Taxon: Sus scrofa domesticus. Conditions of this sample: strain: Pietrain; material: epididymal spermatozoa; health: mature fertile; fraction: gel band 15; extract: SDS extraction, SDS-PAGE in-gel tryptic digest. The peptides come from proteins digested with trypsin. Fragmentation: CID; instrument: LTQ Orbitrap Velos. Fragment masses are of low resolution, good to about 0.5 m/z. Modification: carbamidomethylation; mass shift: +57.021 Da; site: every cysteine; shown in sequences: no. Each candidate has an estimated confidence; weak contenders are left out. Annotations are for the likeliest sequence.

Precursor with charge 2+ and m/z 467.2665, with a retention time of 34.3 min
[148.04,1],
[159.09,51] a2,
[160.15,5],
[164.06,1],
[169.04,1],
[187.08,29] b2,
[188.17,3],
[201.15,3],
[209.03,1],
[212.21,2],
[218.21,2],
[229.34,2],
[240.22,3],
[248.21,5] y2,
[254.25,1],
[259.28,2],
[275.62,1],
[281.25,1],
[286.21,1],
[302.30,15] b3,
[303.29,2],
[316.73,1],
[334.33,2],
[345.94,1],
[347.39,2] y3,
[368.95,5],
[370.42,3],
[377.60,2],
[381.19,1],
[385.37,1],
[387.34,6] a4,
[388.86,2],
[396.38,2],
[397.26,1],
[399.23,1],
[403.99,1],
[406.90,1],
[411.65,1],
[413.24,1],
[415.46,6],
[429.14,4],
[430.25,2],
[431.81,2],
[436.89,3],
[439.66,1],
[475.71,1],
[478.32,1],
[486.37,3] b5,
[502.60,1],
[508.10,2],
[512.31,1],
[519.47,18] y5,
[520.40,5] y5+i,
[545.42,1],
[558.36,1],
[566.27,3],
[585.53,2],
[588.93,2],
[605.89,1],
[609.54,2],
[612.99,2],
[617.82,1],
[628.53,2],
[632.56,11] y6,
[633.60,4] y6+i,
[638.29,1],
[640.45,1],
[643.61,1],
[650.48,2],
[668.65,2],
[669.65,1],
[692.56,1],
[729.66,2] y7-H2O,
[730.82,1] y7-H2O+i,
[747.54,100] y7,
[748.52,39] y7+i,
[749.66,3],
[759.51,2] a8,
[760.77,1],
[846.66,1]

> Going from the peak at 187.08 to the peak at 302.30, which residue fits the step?
With a residue mass of 115.03, aspartate (D) matches the gap of 115.22.

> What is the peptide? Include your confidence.
SVDLATVTK
ID confidence: firm

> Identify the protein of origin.
Polycystin family receptor for egg jelly (A0A8D0Z542), residues 1751 to 1759 (not unique: other genes encoding it, 8).

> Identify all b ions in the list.
b2, b3 and b5.

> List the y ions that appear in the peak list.
y2, y3, y5, y6 and y7.

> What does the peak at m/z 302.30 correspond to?
The peak at m/z 302.30 belongs to b3, i.e. the first 3 residues (SVD), charge 1+.